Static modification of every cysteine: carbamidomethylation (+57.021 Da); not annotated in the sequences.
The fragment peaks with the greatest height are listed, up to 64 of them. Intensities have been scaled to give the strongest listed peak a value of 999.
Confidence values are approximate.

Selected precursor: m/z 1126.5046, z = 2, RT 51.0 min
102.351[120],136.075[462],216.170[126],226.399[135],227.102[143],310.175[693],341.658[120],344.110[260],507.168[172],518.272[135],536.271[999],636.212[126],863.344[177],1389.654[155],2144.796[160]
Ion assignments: immonium Y 136.075 | PE internal 227.102 | y2 310.175 | b3 344.110 | b4 507.168 | y4 536.271 | b5 636.212 | b7 863.344 | y11 1389.654
First choice: [Acetyl]-ADDYEQVKNVADYYPEYK (40%)
Precursor neutral mass: 2250.995 Da

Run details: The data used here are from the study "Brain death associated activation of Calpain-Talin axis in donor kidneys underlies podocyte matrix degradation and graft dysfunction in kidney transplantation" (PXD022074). In terms of species, the sample is from Homo sapiens. The protease used was trypsin. Spectra were acquired on Q Exactive HF.